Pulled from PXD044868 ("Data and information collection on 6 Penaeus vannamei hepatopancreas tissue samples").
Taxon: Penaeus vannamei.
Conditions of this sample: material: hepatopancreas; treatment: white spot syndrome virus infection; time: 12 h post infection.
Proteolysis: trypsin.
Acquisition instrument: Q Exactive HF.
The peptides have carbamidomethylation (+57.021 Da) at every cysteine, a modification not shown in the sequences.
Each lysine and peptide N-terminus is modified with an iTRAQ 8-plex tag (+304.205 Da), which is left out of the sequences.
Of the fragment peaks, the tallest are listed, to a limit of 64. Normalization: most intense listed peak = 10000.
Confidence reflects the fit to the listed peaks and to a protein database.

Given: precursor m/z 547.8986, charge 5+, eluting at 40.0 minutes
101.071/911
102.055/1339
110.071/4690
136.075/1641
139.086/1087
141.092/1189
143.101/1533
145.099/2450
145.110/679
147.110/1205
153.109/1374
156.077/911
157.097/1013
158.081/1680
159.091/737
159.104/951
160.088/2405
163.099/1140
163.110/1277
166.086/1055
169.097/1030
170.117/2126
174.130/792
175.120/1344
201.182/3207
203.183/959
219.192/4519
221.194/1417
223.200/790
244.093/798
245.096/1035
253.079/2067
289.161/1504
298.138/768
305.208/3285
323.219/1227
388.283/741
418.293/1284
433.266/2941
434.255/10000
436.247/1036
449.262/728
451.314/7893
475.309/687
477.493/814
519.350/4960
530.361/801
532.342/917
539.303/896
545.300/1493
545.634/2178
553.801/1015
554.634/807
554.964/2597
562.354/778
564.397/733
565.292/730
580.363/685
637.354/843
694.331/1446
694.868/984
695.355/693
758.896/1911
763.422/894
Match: MEEFKDQLPAEETQK
How sure: 99%
Formula: C99[13C]21H195N28[15N]3O38S; Precursor error: -1.8 ppm; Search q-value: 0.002; Measured neutral mass: 2734.457 Da
Fragment annotation: {"y1": 451.314, "tag ion": 305.208, "b7^2": 758.896, "b3": 694.331, "immonium E": 102.055, "b1": 436.247, "y7^2": 553.801, "b6^2": 694.868, "immonium Q": 101.071, "b5^2": 637.354, "y2-17": 562.354, "b2": 565.292}